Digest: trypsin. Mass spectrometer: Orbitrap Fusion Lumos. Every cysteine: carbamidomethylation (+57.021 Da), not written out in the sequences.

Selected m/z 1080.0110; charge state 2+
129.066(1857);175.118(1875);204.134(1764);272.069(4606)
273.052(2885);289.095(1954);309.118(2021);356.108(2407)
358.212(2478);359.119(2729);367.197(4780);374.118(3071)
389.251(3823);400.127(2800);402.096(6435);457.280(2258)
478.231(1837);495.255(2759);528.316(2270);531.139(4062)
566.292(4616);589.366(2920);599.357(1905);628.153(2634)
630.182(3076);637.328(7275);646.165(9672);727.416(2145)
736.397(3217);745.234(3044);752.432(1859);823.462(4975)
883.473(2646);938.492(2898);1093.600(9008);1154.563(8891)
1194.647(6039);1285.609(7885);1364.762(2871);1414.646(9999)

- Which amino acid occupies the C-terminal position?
  Lysine, symbol K.

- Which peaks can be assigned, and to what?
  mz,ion
204.134,y2
367.197,y3
495.255,y4
566.292,y5
637.328,y6
736.397,y7
883.473,y8
1093.600,y10
1194.647,y11
1364.762,y13
478.231,y4-NH3
272.069,b2-H2O
400.127,b3-H2O
630.182,b5-H2O
358.212,internal PLF
359.119,internal QDD
457.280,internal PLFV
528.316,internal PLFVA
599.357,internal PLFVAA

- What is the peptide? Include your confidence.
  {"ECQDDFGITPLFVAAQYGK": 0.99}

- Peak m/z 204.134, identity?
  The m/z 204.134 peak is y2, meaning the last 2 residues (GK), charge 1+.

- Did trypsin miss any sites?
  No missed sites.

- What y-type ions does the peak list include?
  y2, y3, y4, y5, y6, y7, y8, y10, y11 and y13.

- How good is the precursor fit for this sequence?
  Calculation gives m/z 1080.0093, hence an error of +1.5 ppm.